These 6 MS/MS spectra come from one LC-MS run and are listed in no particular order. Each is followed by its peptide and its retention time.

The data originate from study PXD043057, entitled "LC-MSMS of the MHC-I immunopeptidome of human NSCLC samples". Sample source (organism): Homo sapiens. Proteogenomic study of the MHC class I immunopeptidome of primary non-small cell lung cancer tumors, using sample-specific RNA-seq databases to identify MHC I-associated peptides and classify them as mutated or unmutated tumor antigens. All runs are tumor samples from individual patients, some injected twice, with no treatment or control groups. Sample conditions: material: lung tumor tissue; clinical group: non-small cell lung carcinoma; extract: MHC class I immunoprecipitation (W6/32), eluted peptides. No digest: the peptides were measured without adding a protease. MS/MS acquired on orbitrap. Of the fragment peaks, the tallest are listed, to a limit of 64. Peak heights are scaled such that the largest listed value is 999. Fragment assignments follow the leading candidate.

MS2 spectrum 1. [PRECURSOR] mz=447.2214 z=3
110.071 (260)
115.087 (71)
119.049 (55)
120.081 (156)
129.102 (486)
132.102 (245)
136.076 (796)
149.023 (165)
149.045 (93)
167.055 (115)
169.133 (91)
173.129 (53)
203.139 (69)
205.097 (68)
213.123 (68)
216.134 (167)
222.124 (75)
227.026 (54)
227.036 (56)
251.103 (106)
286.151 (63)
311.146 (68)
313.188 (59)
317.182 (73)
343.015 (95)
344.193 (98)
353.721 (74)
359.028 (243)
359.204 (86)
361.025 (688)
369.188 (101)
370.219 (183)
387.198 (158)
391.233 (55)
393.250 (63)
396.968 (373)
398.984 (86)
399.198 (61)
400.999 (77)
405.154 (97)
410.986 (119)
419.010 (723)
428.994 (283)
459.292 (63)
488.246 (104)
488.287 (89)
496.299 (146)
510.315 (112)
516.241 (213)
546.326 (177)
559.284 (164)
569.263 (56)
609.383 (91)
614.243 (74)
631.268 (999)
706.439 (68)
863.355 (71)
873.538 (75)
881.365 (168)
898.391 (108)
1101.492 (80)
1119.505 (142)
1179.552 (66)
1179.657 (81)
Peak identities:
| m/z | ion |
|---|---|
| 132.10 | y1+ +L |
| 203.14 | y2+ +A |
| 459.29 | y4+ +KQ |
| 546.33 | y5+ +S |
| 286.15 | b2+ +RE |
| 387.20 | b3+ +T |
| 516.24 | b4+ +E |
| 631.27 | b5+ +D |
| 881.37 | b7+ +YS |
| 569.26 | b9++ +KQ |
| 313.19 | y3-H2O+ |
| 369.19 | b3-H2O+ |
| 614.24 | b5-NH3+ |
| 863.36 | b7-H2O+ |
| 1119.51 | b9-H2O+ |
| 359.20 | a3+ |
| 488.25 | a4+ |
| 344.19 | internal-SKQ |
| 136.08 | imm Y |
Potential peptides:
  RETEDYSKQAL - 99%
tR = 25.6 min

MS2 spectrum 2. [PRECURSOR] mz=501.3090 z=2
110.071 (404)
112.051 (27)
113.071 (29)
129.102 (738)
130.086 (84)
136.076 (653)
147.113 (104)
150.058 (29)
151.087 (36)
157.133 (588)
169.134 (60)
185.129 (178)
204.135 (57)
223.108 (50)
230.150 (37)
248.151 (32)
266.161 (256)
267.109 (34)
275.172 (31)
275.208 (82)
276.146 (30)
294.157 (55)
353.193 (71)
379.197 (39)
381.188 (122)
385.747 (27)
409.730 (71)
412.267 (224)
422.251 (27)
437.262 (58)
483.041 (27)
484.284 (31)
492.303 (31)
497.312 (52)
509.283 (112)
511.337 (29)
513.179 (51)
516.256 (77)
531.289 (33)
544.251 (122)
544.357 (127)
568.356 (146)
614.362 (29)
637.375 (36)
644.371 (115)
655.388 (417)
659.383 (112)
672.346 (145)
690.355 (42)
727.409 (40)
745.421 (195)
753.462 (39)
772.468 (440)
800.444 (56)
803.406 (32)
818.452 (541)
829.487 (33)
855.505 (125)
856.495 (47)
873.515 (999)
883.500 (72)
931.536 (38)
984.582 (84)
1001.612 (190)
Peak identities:
| m/z | ion |
|---|---|
| 147.11 | y1+ +K |
| 204.14 | y2+ +G |
| 275.17 | y3+ +A |
| 544.36 | y5+ +RL |
| 659.38 | y6+ +D |
| 772.47 | y7+ +I |
| 873.52 | y8+ +T |
| 437.26 | y8++ |
| 230.15 | b2+ +KT |
| 614.36 | b5+ +IDR |
| 855.51 | b8+ +LAG |
| 129.10 | y1-H2O+ |
| 130.09 | y1-NH3+ |
| 856.50 | y8-NH3+ |
| 492.30 | p-H2O++ |
| 1001.61 | p+ |
Potential peptides:
  KTIDRLAGK - 99%
Apparently also in the isolation window: ALYSGVHKK (2+, m/z 501.79): b2+ 185.13, y2+ 275.21, y3+ 412.27, y4+ 511.34, y5+ 568.36, y6+ 655.39, y7+ 818.45, y8+ 931.54
tR = 16.6 min

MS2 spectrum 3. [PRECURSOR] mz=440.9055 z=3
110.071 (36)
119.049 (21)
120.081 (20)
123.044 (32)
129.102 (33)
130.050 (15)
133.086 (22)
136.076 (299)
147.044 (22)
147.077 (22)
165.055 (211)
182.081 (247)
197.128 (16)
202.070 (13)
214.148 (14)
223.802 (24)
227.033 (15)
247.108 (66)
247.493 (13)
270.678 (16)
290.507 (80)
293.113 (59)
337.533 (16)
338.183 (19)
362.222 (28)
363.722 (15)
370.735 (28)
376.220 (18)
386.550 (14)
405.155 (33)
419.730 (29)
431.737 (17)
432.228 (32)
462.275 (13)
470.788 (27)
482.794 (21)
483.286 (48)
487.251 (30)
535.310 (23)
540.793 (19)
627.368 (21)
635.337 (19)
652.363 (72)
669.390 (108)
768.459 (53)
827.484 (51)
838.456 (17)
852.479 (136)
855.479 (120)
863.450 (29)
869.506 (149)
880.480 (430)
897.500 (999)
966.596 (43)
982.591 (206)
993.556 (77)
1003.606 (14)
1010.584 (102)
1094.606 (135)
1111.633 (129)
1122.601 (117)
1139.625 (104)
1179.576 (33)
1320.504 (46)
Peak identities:
| m/z | ion |
|---|---|
| 182.08 | y1+ +Y |
| 270.68 | b4++ |
| 669.39 | b5+ +E |
| 768.46 | b6+ +V |
| 897.50 | b7+ +E |
| 1010.58 | b8+ +L |
| 1139.63 | b9+ +E |
| 293.11 | y2-H2O+ |
| 652.36 | b5-NH3+ |
| 376.22 | b6-NH3++ |
| 880.48 | b7-NH3+ |
| 993.56 | b8-NH3+ |
| 1122.60 | b9-NH3+ |
| 869.51 | a7+ |
| 982.59 | a8+ |
| 1111.63 | a9+ |
| 136.08 | imm Y |
Potential peptides:
  RRRAEVELEY - 99%
tR = 34.9 min

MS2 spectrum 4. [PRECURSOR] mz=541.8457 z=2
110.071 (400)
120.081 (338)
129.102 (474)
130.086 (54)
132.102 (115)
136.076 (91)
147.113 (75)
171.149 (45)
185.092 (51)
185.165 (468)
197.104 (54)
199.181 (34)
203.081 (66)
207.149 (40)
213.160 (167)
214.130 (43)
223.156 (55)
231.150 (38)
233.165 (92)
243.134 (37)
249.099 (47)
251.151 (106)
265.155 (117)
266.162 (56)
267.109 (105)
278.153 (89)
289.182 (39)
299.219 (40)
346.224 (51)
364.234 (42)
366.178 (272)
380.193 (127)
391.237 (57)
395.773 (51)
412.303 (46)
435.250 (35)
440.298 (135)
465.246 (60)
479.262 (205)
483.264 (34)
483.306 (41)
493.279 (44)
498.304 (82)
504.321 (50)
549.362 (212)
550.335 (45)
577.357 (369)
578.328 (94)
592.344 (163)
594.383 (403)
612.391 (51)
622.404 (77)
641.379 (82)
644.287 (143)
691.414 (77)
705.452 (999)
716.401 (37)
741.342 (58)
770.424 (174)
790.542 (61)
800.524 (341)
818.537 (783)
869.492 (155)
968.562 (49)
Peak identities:
| m/z | ion |
|---|---|
| 265.16 | y2+ +FV |
| 214.13 | b2+ +GR |
| 440.30 | b4+ +II |
| 577.36 | b5+ +H |
| 289.18 | b5++ |
| 705.45 | b6+ +K |
| 818.54 | b7+ +L |
| 483.31 | b8++ +F |
| 197.10 | b2-NH3+ |
| 800.52 | b7-H2O+ |
| 299.22 | a3+ |
| 412.30 | a4+ |
| 549.36 | a5+ |
| 790.54 | a7+ |
| 223.16 | internal-IH-CO |
| 251.15 | internal-IH |
| 266.16 | internal-HK |
| 364.23 | internal-IIH |
| 110.07 | imm H |
| 120.08 | imm F |
Potential peptides:
  GRIIHKLFV - 99%
Apparently also in the isolation window: IVVEHIIMK (2+, m/z 541.33): y1+ 147.11, b2+ 213.16, y2+ 278.15, y3+ 391.24, y4+ 504.32, b5+ 578.33, y5+ 641.38, b6+ 691.41, y6+ 770.42, y7+ 869.49, y8+ 968.56
tR = 43.5 min

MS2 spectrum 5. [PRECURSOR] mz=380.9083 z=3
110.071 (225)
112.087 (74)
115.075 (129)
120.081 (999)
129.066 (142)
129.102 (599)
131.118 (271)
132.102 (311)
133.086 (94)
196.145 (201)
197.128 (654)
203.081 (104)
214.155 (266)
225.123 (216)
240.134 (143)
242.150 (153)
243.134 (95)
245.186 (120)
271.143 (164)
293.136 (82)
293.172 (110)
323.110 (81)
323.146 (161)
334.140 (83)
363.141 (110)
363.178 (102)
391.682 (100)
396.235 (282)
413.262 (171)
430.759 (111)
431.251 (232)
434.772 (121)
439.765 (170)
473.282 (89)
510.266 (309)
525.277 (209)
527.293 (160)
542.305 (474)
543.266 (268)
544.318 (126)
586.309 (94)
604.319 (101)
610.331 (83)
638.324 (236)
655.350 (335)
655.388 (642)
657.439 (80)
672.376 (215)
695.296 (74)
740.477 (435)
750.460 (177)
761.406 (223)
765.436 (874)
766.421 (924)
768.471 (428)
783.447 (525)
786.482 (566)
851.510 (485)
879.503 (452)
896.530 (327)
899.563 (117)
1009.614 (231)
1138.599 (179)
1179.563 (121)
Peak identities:
| m/z | ion |
|---|---|
| 132.10 | y1+ +I |
| 245.19 | y2+ +L |
| 413.26 | b3+ +QRK |
| 542.31 | b4+ +E |
| 655.39 | b5+ +L |
| 783.45 | b6+ +Q |
| 896.53 | b7+ +L |
| 1009.61 | b8+ +L |
| 396.24 | b3-NH3+ |
| 525.28 | b4-NH3+ |
| 765.44 | b6-H2O+ |
| 766.42 | b6-NH3+ |
| 879.50 | b7-NH3+ |
| 439.77 | b7-H2O++ |
| 112.09 | imm R-NH3 |
Potential peptides:
  QRKELQLLI - 99%
tR = 42.3 min

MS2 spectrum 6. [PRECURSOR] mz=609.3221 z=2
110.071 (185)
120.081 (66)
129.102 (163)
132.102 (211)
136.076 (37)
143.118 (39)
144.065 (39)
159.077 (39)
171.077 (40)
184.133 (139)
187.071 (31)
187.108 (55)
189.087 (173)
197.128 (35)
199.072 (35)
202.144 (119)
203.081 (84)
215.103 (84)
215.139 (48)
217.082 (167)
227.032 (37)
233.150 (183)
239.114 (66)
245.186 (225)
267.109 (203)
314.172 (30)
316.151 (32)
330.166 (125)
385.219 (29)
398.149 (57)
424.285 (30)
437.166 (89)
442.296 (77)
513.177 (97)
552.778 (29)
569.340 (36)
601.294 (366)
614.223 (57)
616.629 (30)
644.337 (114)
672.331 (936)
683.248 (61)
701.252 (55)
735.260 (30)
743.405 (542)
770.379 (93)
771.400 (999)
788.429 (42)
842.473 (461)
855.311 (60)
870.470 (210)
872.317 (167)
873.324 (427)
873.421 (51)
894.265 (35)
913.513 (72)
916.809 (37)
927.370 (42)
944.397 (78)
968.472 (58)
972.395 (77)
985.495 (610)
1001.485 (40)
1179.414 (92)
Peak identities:
| m/z | ion |
|---|---|
| 132.10 | y1+ +L |
| 233.15 | y2+ +T |
| 385.22 | b3+ +REV |
| 601.29 | b5+ +SE |
| 672.33 | b6+ +A |
| 771.40 | b7+ +V |
| 870.47 | b8+ +V |
| 985.50 | b9+ +D |
| 215.14 | y2-H2O+ |
| 330.17 | y3-H2O+ |
| 968.47 | b9-NH3+ |
| 644.34 | a6+ |
| 743.41 | a7+ |
| 842.47 | a8+ |
| 187.11 | internal-VS |
| 189.09 | internal-SE-CO |
| 199.07 | internal-SE-H2O |
| 215.10 | internal-VD |
| 217.08 | internal-SE |
| 314.17 | internal-VVD |
| 316.15 | internal-EVS |
Potential peptides:
  REVSEAVVDTL - 99%
Apparently also in the isolation window: HEMDTSNGVLL (2+, m/z 608.29): y2+ 245.19, b2+ 267.11, b3+ 398.15, b4+ 513.18, b5+ 614.22, b6+ 701.25, b8+ 872.32
tR = 47.7 min